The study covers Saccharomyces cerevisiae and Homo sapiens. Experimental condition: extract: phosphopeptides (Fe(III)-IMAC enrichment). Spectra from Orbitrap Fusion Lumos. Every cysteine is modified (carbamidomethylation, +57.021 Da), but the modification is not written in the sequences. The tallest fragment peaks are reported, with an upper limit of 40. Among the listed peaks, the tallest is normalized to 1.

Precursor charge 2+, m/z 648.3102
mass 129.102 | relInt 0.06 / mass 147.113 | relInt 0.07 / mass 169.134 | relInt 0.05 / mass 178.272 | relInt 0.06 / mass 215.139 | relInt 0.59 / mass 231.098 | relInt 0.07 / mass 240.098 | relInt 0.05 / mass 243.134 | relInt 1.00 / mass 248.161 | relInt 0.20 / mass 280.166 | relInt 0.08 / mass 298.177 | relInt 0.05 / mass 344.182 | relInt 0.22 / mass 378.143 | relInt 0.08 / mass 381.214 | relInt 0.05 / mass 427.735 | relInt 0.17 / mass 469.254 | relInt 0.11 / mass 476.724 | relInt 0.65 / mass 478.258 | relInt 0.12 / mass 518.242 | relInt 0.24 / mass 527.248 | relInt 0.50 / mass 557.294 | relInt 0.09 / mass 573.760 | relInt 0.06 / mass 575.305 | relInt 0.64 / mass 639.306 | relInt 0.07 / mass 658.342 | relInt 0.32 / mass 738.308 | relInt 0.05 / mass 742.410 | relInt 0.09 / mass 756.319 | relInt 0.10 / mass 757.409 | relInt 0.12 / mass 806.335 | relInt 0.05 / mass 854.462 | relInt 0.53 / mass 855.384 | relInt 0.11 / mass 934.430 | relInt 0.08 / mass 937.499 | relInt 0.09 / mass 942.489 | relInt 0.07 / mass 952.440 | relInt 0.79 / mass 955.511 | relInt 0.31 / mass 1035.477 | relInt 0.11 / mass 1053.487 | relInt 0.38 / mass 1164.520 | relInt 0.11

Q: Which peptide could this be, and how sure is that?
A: IETPVT[Phospho]PTETK
ID confidence: 0.98

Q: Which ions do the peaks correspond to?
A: 129.10 y1-H2O; 147.11 y1; 215.14 a2; 231.10 ET internal; 243.13 b2; 248.16 y2; 280.17 TPV-H2O internal; 298.18 TPV internal; 344.18 b3; 378.14 PVT[Phospho] internal; 427.74 y8-H3PO4 2+; 476.72 y8 2+; 518.24 y9-H2O 2+; 527.25 y9 2+; 557.29 y5-H2O; 575.31 y5; 639.31 prec-H2O 2+; 658.34 y6-H3PO4; 738.31 y6-H2O; 756.32 y6; 757.41 y7-H3PO4; 854.46 y8-H3PO4; 855.38 y7; 934.43 y8-H2O; 952.44 y8; 955.51 y9-H3PO4; 1035.48 y9-H2O; 1053.49 y9; 1164.52 y10-H2O